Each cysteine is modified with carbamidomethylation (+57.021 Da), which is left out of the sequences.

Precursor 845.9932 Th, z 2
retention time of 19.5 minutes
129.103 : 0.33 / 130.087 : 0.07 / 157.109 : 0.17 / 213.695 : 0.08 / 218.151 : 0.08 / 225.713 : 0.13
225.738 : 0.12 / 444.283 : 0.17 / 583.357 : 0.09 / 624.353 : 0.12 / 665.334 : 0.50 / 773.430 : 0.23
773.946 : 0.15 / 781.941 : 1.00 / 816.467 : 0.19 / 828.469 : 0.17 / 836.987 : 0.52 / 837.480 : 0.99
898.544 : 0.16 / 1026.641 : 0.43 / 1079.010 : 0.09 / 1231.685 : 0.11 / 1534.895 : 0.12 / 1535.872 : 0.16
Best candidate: RPAGAPDKNLARPVTK
Estimated probability: 90%
Close rivals: -
Modified residues: none; Calculated monoisotopic mass: 1689.9638 Da; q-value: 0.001; Stretches of unproven order: P2-D7, N9-R12, P13-K16
Annotation: y1-H2O (129.103), y1-NH3 (130.087), y4 (444.283), y5-NH3 (583.357), b12++ (624.353), b7 (665.334), precursor-H2O++ (836.987), precursor-NH3++ (837.480), y8 (898.544), y9 (1026.641), y15 (1534.895)

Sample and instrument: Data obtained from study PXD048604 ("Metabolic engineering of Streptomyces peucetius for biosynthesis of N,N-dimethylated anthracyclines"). The material is from Streptomyces peucetius subsp. caesius. Proteins were cut into peptides with trypsin. Fragment spectra were generated by HCD and measured on Q Exactive HF.